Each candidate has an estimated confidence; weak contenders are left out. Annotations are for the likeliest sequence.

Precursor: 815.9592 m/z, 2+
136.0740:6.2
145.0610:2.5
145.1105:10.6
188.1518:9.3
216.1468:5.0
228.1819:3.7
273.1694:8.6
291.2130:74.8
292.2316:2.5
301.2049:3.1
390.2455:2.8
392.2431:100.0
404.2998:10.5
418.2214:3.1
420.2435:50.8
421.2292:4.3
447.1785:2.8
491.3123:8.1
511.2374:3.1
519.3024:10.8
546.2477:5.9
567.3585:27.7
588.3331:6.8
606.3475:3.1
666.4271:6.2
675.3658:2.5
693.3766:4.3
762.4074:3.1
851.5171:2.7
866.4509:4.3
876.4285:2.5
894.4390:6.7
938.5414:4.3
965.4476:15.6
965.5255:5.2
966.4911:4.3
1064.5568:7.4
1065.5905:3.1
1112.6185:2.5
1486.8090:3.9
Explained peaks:
291.2130 y1
404.2998 y2
567.3585 y3
666.4271 y4
851.5171 y6
938.5414 y7
1112.6185 y9
216.1468 b1
273.1694 b2
420.2435 b3
519.3024 b4
606.3475 b5
693.3766 b6
894.4390 b8
1064.5568 b10
588.3331 b5-H2O
675.3658 b6-H2O
876.4285 b8-H2O
188.1518 a1
392.2431 a3
491.3123 a4
866.4509 a8
136.0740 imm(Y)
145.1105 intact tag
Best match: (itraq4)-AGFVSSSNAVYIK(itraq4)
Confidence in the match: 0.99
Runners-up: none found
Mods: an iTRAQ 4-plex tag on the N-terminus and an iTRAQ 4-plex tag on K13
Precursor error: +4.2 ppm
Matched intensity: 84%
Bond coverage: 12 of 12
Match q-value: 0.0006
Organism: Corchorus olitorius
Residues the ladder does not order: none

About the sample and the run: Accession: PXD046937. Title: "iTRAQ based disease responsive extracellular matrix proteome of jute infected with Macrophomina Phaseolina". The sample comes from Corchorus olitorius. Recorded for this sample: run type: fraction series; material: seedling extracellular matrix; extract: CaCl2-extracted cell wall proteins; itraq mix: uninfected control (114), Macrophomina phaseolina infected 24 h (115), 48 h (116), 96 h (117); fraction: SCX fraction 1. Peptides were produced with trypsin as the protease. Instrument of acquisition: TripleTOF 6600.